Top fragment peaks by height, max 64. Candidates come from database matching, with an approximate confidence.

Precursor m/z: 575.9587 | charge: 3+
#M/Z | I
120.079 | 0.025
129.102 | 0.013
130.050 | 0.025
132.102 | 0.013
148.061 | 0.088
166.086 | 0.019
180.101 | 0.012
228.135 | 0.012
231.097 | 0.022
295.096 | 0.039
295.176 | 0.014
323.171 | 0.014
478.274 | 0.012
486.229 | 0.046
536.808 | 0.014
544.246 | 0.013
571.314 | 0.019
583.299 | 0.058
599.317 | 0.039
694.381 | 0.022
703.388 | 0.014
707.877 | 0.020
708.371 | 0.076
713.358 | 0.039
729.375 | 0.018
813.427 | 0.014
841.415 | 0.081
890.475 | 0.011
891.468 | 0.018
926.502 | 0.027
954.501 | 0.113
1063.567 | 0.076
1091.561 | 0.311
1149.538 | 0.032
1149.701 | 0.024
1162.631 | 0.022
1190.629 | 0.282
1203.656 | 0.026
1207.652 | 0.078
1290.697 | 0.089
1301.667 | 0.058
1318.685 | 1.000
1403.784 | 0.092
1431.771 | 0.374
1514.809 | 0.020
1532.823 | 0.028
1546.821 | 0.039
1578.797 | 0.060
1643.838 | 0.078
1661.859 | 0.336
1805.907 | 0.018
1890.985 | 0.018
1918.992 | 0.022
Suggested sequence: DRDVLNQLHVQLM[+15.9949]E
Est. probability: 99%
Other candidates: n/a
Formula: C72H120N22O25S
Matched intensity: 75%
Bond coverage: 10 of 13
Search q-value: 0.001
Source protein: Extracellular sulfatase Sulf-2 (SULF2, Q8IWU5)
Protein's organism: Homo sapiens
Observed mass: 1724.854 Da
Residues whose order the peaks leave open: D1-V4
Peak labels: 1318.685 (b11+); 1431.771 (b12+); 1091.561 (b9+); 1190.629 (b10+); 954.501 (b8+); 1403.784 (a12+); 1290.697 (a11+); 148.061 (y1+); 841.415 (b7+); 708.371 (y6-CH4SO+); 1063.567 (a9+); 1578.797 (b13+); 1301.667 (b11-NH3+); 486.229 (b4+); 599.317 (b5+); 713.358 (b6+); 295.096 (y2+); 926.502 (a8+); 130.050 (y1-H2O+); 1162.631 (a10+); 231.097 (y2-CH4SO+); 707.877 (b12-NH3++); 1514.809 (b13-CH4SO+); 813.427 (a7+); 228.135 (int LN); 478.274 (int QLHV)

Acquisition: The sample derives from Homo sapiens. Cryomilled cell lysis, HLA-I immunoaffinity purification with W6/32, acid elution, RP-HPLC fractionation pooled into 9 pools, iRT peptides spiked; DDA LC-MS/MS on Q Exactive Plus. The sample: strain: C1R.B*07:02; material: B-lymphoblastoid cells; genotype: transfected with HLA-B*07:02; treatment: uninfected; extract: HLA class I peptides immunopurified with W6/32 antibody; fraction: pool 6. Proteolytic digestion was not part of the sample preparation.